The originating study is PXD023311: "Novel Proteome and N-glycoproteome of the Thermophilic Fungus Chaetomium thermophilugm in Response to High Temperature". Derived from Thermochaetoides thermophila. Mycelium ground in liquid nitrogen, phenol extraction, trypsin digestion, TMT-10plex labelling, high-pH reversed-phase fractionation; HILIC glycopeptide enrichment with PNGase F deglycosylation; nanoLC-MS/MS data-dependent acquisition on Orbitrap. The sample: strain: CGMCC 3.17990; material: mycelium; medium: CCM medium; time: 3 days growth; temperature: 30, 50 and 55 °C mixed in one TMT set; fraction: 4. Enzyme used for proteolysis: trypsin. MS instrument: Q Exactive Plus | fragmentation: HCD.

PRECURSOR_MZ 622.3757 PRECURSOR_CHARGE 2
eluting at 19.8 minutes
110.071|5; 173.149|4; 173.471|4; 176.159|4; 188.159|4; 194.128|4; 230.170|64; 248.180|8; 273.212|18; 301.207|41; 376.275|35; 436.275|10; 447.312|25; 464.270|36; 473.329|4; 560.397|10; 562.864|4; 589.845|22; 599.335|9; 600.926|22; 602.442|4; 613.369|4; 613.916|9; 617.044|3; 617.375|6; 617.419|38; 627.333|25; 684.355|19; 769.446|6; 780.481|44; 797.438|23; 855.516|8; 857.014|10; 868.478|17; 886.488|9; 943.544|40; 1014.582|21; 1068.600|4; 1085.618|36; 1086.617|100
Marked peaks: {"376.275": "y1 +K[TMT6plex]", "447.312": "y2 +A", "560.397": "y3 +L", "617.419": "y4 +G", "780.481": "y5 +Y", "943.544": "y6 +Y", "301.207": "b1 +[TMT6plex]-A", "464.270": "b2 +Y", "627.333": "b3 +Y", "684.355": "b4 +G", "797.438": "b5 +L", "868.478": "b6 +A", "273.212": "a1", "436.275": "a2", "599.335": "a3", "769.446": "a5", "613.369": "prec-H2O 2+", "230.170": "cleaved tag"}
Likeliest peptide: [TMT6plex]-AYYGLAK[TMT6plex]
Estimated probability: 99%
Mods: a TMT 6/10/11-plex tag on the N-terminus and a TMT 6/10/11-plex tag on K7
Molecular formula: C54[13C]8H96N10[15N]2O14
Precursor error: -0.8 ppm
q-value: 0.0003
Precursor neutral mass: 1242.737 Da
Order not shown by the fragments: none